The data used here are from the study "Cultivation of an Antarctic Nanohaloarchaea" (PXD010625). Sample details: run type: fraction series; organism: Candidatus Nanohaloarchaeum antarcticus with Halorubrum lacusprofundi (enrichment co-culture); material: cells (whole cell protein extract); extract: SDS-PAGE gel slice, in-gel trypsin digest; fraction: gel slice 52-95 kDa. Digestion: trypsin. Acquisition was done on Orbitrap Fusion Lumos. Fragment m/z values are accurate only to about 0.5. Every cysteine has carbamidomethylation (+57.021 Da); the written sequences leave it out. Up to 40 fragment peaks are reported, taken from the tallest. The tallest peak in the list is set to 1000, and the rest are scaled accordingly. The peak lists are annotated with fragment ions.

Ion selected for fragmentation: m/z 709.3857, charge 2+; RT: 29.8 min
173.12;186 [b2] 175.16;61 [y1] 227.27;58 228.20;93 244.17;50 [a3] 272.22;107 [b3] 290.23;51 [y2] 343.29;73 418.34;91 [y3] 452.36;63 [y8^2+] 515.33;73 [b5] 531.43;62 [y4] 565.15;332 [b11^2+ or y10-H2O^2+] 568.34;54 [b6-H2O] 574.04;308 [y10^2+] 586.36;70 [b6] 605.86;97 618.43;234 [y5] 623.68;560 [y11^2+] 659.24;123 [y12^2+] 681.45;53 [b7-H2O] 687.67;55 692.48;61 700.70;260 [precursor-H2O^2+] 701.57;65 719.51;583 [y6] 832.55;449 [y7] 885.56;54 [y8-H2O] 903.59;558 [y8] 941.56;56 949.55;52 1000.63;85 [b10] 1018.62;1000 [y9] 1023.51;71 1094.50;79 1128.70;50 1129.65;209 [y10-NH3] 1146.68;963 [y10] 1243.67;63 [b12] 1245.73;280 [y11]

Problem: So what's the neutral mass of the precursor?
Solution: It is 1416.757 Da, since (m/z − 1.00728) × 2 gives that value.

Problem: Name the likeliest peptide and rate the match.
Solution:
  TAVQDALTSIKDR (almost certain)

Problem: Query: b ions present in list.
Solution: b2, b3, b5, b6, b10 and b12.

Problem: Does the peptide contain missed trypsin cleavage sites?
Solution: The chain stayed uncut after K11, which makes 1.

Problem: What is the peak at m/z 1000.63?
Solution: The annotation at m/z 1000.63 is b10, which stands for the first 10 residues (TAVQDALTSI), charge 1+.